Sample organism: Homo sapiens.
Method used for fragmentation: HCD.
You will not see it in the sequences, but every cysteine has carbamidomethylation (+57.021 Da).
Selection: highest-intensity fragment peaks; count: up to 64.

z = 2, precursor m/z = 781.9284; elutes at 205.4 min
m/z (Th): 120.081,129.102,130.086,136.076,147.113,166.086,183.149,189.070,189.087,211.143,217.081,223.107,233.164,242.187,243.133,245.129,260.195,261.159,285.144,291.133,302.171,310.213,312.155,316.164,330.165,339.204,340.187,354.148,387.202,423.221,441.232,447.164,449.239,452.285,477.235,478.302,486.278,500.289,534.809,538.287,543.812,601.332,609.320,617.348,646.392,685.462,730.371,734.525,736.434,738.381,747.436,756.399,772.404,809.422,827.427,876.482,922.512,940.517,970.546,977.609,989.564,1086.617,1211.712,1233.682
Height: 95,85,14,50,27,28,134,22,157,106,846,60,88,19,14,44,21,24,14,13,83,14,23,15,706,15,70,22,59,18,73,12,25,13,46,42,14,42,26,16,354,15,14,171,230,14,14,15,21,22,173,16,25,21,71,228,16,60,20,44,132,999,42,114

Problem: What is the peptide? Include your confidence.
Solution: SEIFPLETPAFAIK, probability 99%

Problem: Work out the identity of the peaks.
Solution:
147.113  y1
260.195  y2
478.302  y4
646.392  y6
747.436  y7
876.482  y8
989.564  y9
1086.617  y10
543.812  y10^2
1233.682  y11
617.348  y11^2
217.081  b2
330.165  b3
477.235  b4
129.102  y1-H2O
130.086  y1-NH3
242.187  y2-H2O
486.278  y9-H2O^2
534.809  y10-H2O^2
312.155  b3-H2O
189.087  a2
302.171  a3
449.239  a4
183.149  int(PL-CO)
211.143  int(PL)
233.164  int(IF-CO)
243.133  int(EI)
245.129  int(FP)
261.159  int(IF)
316.164  int(PAF)
340.187  int(PLE)
387.202  int(PAFA)
441.232  int(PLET)
500.289  int(PAFAI)
538.287  int(PLETP)
609.320  int(PLETPA)
120.081  F immonium

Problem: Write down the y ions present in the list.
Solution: y1, y2, y4, y6, y7, y8, y9, y10 and y11.

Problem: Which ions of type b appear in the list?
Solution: b2, b3 and b4.